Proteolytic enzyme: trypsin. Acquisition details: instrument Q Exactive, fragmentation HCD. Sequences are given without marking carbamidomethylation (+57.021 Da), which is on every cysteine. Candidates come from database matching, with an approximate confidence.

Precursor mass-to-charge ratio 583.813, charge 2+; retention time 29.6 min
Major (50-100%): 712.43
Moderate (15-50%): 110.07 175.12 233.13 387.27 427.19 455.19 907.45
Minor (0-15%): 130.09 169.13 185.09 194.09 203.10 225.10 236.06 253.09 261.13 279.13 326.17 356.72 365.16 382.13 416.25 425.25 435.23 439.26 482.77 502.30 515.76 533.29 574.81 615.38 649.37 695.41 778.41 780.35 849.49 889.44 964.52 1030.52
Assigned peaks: {"immonium H": 110.07, "y1": 175.12, "b2-H2O": 185.09, "b2": 203.10, "DH-CO internal": 225.10, "DH internal": 253.09, "PID internal": 326.17, "y6²⁺": 356.72, "y3": 387.27, "y7-H2O²⁺": 416.25, "y7²⁺": 425.25, "a4": 427.19, "PIDL internal": 439.26, "b4": 455.19, "y8²⁺": 482.77, "y4": 502.30, "y9²⁺": 533.29, "prec-H2O²⁺": 574.81, "y5": 615.38, "y6-NH3": 695.41, "y6": 712.43, "b7": 780.35, "y7": 849.49, "y8": 964.52}
ID: TTDHPIDLVR, 0.99
Modifications: none; Monoisotopic mass: 1165.6091 Da; Neutral mass: 1165.611 Da; Termini: one end was not made by the enzyme; Stretches of unproven order: L8-V9